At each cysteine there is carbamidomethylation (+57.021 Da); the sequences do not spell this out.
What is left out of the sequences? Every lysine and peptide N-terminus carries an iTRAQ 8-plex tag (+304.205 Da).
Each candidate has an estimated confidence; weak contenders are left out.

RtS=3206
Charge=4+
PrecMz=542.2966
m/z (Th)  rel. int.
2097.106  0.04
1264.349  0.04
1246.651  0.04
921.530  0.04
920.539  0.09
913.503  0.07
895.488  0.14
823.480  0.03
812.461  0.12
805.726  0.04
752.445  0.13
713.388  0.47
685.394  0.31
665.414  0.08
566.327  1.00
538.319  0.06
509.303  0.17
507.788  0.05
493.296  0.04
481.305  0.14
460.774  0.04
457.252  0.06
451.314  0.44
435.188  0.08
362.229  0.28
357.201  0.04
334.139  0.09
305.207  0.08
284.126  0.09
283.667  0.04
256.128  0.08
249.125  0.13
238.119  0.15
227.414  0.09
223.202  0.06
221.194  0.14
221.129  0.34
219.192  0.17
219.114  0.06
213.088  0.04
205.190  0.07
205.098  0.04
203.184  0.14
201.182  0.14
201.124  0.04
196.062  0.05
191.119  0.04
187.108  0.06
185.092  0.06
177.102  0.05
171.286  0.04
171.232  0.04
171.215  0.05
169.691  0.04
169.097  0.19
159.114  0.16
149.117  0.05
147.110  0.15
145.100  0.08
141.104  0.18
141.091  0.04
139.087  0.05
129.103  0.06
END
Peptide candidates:
#1 GFGFVTFADPASVDK | 99%
Calculated monoisotopic mass: 2165.1618 Da | Error: -2.1 ppm | Measured neutral mass: 2165.157 Da
Matched peaks: 141.104 is internal PA-CO, 159.114 is internal SV-CO, 169.097 is internal PA, 177.102 is internal FG-CO, 185.092 is internal DP-CO, 187.108 is internal SV, 191.119 is internal FA-CO, 201.124 is internal VT, 205.098 is internal FG, 213.088 is internal DP, 219.114 is internal FA, 221.129 is internal TF-CO, 238.119 is internal PAS-H2O, 249.125 is internal TF, 256.128 is internal PAS, 284.126 is internal ADP, 334.139 is internal FAD, 362.229 is b1, 435.188 is internal TFAD, 451.314 is y1, 460.774 is y6++, 481.305 is a2, 509.303 is b2, 538.319 is a3, 566.327 is b3, 665.414 is y3, 685.394 is a4, 713.388 is b4, 752.445 is y4, 812.461 is b5, 823.480 is y5, 895.488 is b6-H2O, 913.503 is b6, 920.539 is y6, 1246.651 is b9

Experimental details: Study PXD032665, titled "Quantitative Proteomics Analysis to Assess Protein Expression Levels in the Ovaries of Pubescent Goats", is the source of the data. The sample was obtained from Capra hircus. Sample conditions: strain: Anhui white goat; material: ovary; itraq mix: prepubertal and pubertal ovaries. The protein sample was treated with trypsin for digestion. Which instrument? Q Exactive HF.